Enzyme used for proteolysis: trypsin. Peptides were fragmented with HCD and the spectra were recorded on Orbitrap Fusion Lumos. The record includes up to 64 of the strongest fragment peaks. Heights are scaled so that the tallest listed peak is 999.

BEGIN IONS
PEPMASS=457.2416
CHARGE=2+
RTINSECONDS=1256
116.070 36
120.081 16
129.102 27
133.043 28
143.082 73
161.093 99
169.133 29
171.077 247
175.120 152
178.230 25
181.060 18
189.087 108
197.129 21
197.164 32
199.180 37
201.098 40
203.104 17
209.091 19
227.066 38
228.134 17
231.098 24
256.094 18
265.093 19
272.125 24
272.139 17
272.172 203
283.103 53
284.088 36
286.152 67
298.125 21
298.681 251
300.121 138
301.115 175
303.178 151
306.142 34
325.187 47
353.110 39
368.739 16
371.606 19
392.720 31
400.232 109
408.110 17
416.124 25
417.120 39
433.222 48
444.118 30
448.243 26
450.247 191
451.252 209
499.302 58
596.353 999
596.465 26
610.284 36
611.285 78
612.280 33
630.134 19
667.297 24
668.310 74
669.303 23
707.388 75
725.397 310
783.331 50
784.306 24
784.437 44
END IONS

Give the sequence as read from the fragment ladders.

The precursor's neutral mass is 912.469 Da, given m/z 457.2416 and charge 2+.

The y series is read from the C-terminus and starts from water plus a proton (19.018):
y1 175.120: +156.102 = R
y2 272.172: +97.052 = P
y3 400.232: +128.060 = Q
y4 499.302: +99.070 = V
y5 596.353: +97.051 = P
y6 725.397: +129.044 = E
From the final y ion to the whole peptide (MH+): 188.08 = a gap, perhaps G + M, or S + T

So far the sequence reads <188.08>EPVQPR, with masses in place of the unread parts.

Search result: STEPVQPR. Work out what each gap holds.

Gap 188.08 -> ST (188.080)
The whole peptide comes to 912.466 Da, against 912.469 measured.

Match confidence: high, 99%
Labelled peaks: 596.353 = y5, 725.397 = y6, 298.681 = y5 2+, 171.077 = b2-H2O, 272.172 = y2, 175.120 = y1, 300.121 = b3-H2O, 400.232 = y3, 189.087 = b2, 161.093 = a2, 707.388 = y6-H2O, 499.302 = y4, 325.187 = int PVQ, 169.133 = int PV-CO, 231.098 = int TE, 197.129 = int PV, 228.134 = int VQ, 203.104 = int TE-CO